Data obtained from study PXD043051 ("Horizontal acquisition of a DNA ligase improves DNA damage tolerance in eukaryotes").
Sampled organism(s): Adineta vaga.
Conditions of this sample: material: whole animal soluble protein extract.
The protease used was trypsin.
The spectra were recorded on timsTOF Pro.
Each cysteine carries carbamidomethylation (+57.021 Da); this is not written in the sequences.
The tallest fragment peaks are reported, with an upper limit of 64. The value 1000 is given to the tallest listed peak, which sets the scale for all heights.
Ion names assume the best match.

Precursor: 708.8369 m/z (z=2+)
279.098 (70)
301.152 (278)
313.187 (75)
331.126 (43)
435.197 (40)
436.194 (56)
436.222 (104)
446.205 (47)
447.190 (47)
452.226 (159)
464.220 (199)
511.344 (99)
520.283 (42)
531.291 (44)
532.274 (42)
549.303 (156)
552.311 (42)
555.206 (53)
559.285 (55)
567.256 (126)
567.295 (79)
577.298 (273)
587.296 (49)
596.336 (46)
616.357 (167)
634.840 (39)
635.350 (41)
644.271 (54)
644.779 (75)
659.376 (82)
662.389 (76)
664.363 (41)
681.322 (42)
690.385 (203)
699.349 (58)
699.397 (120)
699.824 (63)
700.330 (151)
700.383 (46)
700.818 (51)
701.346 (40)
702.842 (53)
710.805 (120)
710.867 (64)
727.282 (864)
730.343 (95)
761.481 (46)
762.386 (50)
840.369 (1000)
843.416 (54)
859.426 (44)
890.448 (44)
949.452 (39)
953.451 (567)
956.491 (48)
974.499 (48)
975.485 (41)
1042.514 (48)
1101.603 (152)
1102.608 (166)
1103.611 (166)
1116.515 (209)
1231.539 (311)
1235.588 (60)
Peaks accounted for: {"452.226": "y3 +YNR", "567.256": "y4 +D", "727.282": "y5 +C", "840.369": "y6 +L", "953.451": "y7 +L", "1116.515": "y8 +Y", "1231.539": "y9 +D", "301.152": "b3 +GKD", "464.220": "b4 +Y", "577.298": "b5 +L", "690.385": "b6 +L", "435.197": "y3-NH3", "446.205": "b4-H2O", "447.190": "b4-NH3", "559.285": "b5-H2O", "436.222": "a4", "549.303": "a5", "662.389": "a6", "699.824": "p-H2O^2+", "700.330": "p-NH3^2+", "279.098": "int DY"}
Proposed peptide: GKDYLLCDYNR
Estimated confidence: 99%
Molecular formula: C61H93N17O20S
Precursor mass error: +6.3 ppm
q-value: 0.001
Neutral mass: 1415.659 Da